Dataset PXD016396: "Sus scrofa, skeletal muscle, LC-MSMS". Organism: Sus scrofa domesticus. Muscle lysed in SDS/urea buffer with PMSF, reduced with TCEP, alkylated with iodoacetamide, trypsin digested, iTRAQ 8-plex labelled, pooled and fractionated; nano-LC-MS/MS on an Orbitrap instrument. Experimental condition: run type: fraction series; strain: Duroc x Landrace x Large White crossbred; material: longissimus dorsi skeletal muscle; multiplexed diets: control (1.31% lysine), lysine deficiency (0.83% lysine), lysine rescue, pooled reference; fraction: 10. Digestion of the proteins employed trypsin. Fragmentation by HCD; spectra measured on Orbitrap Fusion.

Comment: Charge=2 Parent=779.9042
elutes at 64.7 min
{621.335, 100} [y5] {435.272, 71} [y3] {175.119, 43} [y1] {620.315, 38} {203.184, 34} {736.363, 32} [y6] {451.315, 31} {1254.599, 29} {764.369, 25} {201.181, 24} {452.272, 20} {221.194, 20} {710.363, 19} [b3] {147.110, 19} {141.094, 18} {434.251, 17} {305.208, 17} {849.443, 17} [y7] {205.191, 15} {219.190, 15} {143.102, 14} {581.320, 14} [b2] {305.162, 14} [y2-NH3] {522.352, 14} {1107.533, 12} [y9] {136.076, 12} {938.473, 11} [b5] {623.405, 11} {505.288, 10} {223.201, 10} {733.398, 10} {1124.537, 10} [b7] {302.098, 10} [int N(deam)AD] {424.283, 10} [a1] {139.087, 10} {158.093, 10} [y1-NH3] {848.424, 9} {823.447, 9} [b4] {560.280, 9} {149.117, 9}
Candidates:
- (itraq8)-FEELN(deam)ADLFR - 99%
Modifications: an iTRAQ 8-plex tag on the N-terminus and deamidation on N5 | Formula: C64[13C]7H107N16[15N]O22 | Share of listed intensity explained: 47% | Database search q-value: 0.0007 | Observed mass: 1557.794 Da